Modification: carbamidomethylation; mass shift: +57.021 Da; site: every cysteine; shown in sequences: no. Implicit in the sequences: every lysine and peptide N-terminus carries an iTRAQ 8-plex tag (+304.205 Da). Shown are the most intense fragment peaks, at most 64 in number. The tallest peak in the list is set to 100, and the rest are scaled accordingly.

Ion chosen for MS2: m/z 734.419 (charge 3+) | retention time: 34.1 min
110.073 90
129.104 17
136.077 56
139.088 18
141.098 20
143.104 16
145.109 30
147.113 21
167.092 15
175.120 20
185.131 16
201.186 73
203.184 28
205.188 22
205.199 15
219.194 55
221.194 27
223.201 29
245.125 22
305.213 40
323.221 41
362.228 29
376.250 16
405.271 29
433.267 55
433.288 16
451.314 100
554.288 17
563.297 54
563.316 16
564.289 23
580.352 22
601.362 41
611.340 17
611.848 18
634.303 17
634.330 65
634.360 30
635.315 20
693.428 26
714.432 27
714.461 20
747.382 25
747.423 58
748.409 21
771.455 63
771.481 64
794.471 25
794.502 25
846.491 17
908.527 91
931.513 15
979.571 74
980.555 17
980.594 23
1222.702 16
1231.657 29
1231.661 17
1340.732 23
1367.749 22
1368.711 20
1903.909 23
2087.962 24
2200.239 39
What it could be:
- GAPALGHALEWTLEK, 0.99
Mods: only the fixed ones | Molecular formula: C87[13C]14H161N25[15N]2O27 | Matched intensity: 38% | Bond coverage: 12 of 14 | Source protein: Collagen alpha-4(VI) chain-like (COL6A3, A0ABI7ZRI3) | Measured neutral mass: 2200.235 Da | Order not fixed by the main ion series: P3-A4, L9-E10
Peak annotations: y1 451.314; y2 580.352; y3 693.428; y4 794.502; y5 980.555; y7 1222.702; y7 2+ 611.848; b1 362.228; b2 433.267; b4 601.362; b5 714.432; b6 771.455; b7 908.527; b8 979.571; b10 2+ 611.340; a2 405.271; immonium H 110.073; whole tag 305.213

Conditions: Derived from Felis catus. The digest was prepared with trypsin. Acquisition instrument: TripleTOF 5600.